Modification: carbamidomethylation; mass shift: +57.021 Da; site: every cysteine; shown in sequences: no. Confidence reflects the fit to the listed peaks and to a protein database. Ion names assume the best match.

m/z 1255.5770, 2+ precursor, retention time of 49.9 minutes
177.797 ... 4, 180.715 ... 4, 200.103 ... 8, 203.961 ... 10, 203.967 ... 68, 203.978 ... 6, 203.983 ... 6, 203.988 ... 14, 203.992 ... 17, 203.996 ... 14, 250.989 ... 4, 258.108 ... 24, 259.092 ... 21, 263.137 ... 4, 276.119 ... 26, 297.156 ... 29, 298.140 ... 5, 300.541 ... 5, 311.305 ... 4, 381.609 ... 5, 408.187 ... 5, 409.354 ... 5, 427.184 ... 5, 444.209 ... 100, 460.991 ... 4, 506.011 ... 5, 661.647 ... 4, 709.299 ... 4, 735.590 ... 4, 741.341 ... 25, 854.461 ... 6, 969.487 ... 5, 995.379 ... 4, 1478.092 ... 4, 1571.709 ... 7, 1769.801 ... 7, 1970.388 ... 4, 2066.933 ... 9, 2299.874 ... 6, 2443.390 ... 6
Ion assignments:
276.119,y2 +QE
444.209,y4 +PA
741.341,y7 +PAE
854.461,b8
969.487,b9 +N[Deamidated]
1571.709,b15
1769.801,b17 +PT
2066.933,b20 +PAE
258.108,y2-H2O
259.092,y2-NH3
427.184,y4-NH3
200.103,int. AQ
297.156,int. PAQ
298.140,int. PAE
Interpretation: KEAETPVVN[Deamidated]GEASEEPTPAEPAQE (probable)
Elemental formula: C105H164N26O45
Monoisotopic mass: 2509.1344 Da
Precursor error: +2.0 ppm
Matched intensity: 55%
Bonds covered: 6 of 23
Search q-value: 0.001

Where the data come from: The peptides come from proteins digested with trypsin. For these measurements the instrument was Q Exactive.